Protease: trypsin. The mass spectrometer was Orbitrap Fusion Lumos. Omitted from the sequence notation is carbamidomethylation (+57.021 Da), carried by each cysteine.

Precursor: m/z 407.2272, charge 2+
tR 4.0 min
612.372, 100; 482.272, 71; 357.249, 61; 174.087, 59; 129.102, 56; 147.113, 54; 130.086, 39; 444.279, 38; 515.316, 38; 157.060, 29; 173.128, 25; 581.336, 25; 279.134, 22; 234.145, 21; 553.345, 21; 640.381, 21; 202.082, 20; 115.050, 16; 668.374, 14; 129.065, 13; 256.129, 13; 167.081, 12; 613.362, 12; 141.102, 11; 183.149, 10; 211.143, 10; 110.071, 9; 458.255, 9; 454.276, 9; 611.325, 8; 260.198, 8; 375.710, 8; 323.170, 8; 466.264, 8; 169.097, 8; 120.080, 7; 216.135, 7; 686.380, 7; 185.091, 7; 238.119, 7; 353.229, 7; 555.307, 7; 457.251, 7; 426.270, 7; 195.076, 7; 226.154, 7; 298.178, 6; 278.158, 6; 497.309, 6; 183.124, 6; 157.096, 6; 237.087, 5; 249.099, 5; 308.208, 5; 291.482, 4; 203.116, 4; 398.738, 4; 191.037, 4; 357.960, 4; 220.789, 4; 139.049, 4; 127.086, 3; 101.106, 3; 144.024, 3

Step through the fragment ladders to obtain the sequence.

The precursor is at m/z 407.2272, its charge is 2+, and its neutral mass is 812.440 Da.

Beginning at water plus a proton (19.018), read the y ions from the C-terminus:
y1 147.113: +128.095 = K
y2 260.198: +113.085 = L/I
y3 357.249: +97.051 = P
y4 444.279: +87.030 = S
y5 515.316: +71.037 = A
y6 612.372: +97.056 = P
Beyond the last y ion, up to the whole peptide (MH+): 201.08 = a gap consistent with N + S

From these steps alone: [gap 201.08]PASPLK. I and L are not distinguished.

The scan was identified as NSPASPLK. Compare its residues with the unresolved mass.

NS accounts for the 201.08 gap (calc. 201.075).
Total: 812.439 Da calculated, 812.440 Da from the precursor.

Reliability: 99%
Assigned peaks: 147.113 y1 | 260.198 y2 | 357.249 y3 | 444.279 y4 | 515.316 y5 | 612.372 y6 | 202.082 b2 | 129.102 y1-H2O | 130.086 y1-NH3 | 426.270 y4-H2O | 497.309 y5-H2O | 298.178 y6-NH3^2 | 174.087 a2 | 141.102 PA-CO internal | 157.096 SP-CO internal | 167.081 SP-H2O internal | 169.097 PA internal | 183.149 PL-CO internal | 185.091 SP internal | 211.143 PL internal | 238.119 SPA-H2O internal | 256.129 SPA internal | 466.264 PASPL internal | 101.106 immonium K